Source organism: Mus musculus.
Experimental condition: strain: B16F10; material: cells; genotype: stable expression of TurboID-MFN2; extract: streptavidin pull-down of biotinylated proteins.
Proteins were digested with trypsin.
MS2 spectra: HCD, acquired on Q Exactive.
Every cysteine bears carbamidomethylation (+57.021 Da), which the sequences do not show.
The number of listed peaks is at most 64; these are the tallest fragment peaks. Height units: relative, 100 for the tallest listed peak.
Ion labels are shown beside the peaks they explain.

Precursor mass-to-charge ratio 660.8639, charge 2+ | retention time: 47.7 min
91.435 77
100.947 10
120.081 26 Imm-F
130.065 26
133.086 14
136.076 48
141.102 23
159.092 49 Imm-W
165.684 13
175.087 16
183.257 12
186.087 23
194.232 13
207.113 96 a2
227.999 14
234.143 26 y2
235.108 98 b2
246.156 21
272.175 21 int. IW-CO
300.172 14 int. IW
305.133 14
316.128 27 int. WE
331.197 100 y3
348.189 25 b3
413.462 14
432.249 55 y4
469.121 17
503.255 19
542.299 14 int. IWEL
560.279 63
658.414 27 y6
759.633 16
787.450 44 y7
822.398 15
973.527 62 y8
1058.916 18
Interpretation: SFIWELITPSK
Est. probability: 0.99
Alternatives: nothing close
Elemental formula: C64H97N13O17; Calculated monoisotopic mass: 1319.7125 Da; Precursor mass error: +0.5 ppm; Intensity explained: 59%; Cleavages seen: 7 of 10; From protein: Chromodomain-helicase-DNA-binding protein 6 (Chd6, A3KFM7); Measured neutral mass: 1319.713 Da; Order not shown by the fragments: S1-F2, S10-K11